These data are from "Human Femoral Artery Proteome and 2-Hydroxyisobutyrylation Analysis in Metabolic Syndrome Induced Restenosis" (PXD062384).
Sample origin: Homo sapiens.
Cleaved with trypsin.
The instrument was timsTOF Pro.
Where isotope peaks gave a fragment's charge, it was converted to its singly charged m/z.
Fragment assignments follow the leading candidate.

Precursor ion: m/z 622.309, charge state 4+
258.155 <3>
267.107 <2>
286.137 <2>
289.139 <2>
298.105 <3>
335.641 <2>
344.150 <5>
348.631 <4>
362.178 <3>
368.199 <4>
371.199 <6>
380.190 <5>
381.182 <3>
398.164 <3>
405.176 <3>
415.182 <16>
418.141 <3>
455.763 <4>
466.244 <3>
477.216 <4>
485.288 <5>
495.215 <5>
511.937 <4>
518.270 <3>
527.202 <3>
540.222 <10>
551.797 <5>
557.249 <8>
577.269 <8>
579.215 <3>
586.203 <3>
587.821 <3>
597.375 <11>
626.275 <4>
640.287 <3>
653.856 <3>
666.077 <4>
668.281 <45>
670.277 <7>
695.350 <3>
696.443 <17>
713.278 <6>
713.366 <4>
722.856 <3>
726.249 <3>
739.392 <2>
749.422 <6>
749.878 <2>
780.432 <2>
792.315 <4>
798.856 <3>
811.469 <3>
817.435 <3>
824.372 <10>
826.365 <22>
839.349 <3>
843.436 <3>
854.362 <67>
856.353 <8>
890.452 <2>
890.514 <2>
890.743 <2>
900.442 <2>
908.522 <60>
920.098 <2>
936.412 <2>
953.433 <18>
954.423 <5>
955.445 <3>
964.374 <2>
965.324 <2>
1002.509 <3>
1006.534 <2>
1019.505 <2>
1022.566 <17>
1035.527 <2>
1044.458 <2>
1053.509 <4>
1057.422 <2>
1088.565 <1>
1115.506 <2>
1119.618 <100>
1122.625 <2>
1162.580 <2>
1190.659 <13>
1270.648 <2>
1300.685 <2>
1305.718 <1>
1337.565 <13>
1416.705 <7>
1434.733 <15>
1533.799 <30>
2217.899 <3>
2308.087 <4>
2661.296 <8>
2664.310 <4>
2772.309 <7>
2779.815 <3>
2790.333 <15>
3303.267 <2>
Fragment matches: 371.199 = y3 +SHK | 597.375 = y5 +LL | 696.443 = y6 +V | 811.469 = y7 +D | 908.522 = y8 +P | 1022.566 = y9 +N | 1119.618 = y10 +P | 1190.659 = y11 +A | 1434.733 = y13 +ED | 1533.799 = y14 +V | 511.937 = y14+++ | 380.190 = b3 +IHE | 540.222 = b4 +C[Carbamidomethyl] | 668.281 = b5 +Q | 854.362 = b6 +W | 953.433 = b7 +V | 477.216 = b7++ | 890.514 = y8-H2O | 551.797 = y10-NH3++ | 1416.705 = y13-H2O | 362.178 = b3-H2O | 936.412 = b7-NH3 | 640.287 = a5 | 826.365 = a6 | 415.182 = VEDA internal | 418.141 = EC[Carbamidomethyl]Q internal
Hits:
1) IHEC[Carbamidomethyl]QWVVEDAPNPDVLLSHK | 0.99
Mods: carbamidomethylation on C4
Elemental formula: C110H168N30O34S
Theoretical neutral mass: 2485.2060 Da
Share of listed intensity explained: 64%
Bonds covered: 14 of 20
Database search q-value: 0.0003
Protein: Protein Niban 1 (NIBAN1, Q9BZQ8)
Species: Homo sapiens